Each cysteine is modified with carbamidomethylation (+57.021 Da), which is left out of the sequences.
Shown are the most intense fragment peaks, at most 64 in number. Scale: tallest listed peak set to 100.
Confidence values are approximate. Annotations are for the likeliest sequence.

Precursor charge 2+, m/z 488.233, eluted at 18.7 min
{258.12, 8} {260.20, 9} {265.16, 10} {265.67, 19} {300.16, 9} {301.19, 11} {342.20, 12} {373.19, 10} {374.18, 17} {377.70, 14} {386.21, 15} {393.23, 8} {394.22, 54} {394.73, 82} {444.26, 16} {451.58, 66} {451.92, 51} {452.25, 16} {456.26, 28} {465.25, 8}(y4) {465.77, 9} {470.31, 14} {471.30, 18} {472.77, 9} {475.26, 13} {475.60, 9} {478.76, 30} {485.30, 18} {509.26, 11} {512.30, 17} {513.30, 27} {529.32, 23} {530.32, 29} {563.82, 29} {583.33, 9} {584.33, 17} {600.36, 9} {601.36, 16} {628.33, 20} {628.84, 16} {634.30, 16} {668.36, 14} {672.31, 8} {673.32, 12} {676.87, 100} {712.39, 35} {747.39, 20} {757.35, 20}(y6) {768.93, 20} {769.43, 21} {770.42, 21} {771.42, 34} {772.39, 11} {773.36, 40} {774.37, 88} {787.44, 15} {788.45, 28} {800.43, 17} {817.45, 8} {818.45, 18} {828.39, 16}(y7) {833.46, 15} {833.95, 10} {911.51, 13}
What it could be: {"FAEYGFNK": "very likely, 90%"}
Modified residues: none | Elemental formula: C47H62N10O13 | Intensity explained: 3% | Organism: Myxococcus xanthus | Precursor neutral mass: 974.451 Da | Residues the ladder does not order: E3-Y4, G5-K8

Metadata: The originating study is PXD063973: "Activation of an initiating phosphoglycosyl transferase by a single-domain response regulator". Species: Myxococcus xanthus DK 1622. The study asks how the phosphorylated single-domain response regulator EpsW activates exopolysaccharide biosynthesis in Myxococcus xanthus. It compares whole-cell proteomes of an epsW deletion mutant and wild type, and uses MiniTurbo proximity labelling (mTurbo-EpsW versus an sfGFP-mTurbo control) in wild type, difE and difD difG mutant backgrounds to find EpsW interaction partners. The sample: strain: DK1622 background; material: cells. Proteins were cut into peptides with trypsin. The instrument in this experiment was Orbitrap Exploris 480; ions were fragmented by HCD.